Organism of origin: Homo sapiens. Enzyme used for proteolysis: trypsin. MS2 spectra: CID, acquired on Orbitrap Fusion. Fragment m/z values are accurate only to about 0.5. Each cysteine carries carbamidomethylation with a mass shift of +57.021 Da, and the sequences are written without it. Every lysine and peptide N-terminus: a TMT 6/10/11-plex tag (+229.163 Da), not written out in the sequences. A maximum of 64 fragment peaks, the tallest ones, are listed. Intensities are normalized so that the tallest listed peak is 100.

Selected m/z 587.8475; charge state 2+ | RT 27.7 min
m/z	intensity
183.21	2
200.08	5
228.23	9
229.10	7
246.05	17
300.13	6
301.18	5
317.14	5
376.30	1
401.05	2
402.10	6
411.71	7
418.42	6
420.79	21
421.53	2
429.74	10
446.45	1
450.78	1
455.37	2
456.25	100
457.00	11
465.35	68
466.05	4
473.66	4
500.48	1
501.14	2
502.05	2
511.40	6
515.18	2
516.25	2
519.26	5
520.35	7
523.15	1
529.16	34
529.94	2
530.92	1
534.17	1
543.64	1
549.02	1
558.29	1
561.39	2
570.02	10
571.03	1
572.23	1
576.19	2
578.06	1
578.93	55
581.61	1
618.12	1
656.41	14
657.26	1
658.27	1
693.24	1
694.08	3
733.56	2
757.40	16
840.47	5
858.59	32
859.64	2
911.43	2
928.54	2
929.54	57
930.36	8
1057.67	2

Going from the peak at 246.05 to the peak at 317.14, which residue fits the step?
Peak-to-peak difference 71.09; matches alanine (A), residue mass 71.04.

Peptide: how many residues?
Peptide length = 9 residues.

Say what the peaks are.
228.23 is y2-H2O, 246.05 is y2, 300.13 is y3-NH3, 317.14 is y3, 519.26 is y5, 529.16 is a3, 578.93 is prec-H2O++, 656.41 is b4, 657.26 is b4 M+1, 757.40 is b5, 840.47 is b6-H2O, 858.59 is b6, 859.64 is b6 M+1, 911.43 is b7-H2O, 929.54 is b7, 930.36 is b7 M+1, 1057.67 is b8

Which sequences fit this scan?
LVDVTTAQV
How sure: near certain, 99%

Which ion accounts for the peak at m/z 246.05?
The ion at m/z 246.05 is y2, corresponding to the last 2 residues (QV), charge 1+.

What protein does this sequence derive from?
D-glutamate cyclase, mitochondrial (DGLUCY, Q7Z3D6), residues 608 to 616.

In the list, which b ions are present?
b4, b5, b6, b7 and b8.